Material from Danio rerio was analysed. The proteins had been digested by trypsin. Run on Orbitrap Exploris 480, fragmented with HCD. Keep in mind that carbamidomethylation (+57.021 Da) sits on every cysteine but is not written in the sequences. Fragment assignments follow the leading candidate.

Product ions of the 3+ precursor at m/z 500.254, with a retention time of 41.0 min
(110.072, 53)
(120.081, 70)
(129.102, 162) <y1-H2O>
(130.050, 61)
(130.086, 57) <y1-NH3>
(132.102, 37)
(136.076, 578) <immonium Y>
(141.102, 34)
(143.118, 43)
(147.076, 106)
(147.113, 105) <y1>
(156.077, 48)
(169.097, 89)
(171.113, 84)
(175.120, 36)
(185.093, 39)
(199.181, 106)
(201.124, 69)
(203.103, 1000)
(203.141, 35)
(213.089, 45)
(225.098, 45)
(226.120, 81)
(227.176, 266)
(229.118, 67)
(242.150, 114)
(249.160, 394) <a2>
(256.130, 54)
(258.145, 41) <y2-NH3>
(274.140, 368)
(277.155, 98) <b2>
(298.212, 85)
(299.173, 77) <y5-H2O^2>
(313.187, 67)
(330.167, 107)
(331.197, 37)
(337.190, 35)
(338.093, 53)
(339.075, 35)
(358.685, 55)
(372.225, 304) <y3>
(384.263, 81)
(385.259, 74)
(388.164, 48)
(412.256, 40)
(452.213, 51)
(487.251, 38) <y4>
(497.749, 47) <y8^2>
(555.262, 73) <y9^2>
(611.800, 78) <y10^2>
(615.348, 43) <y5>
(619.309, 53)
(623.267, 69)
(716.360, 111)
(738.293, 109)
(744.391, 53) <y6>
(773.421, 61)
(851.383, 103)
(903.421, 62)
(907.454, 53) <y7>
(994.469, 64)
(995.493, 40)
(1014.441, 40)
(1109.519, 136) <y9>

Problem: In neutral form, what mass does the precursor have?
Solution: The expression (m/z − 1.00728) × 3 evaluates to 1497.740 Da.

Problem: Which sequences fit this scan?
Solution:
1) LYIDSYEKDPQK, 0.99

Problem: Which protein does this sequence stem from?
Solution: Phosphoglucomutase-1 (pgm1, Q7SXW7), residues 515 to 526.

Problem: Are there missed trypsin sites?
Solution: 1 missed: after K8.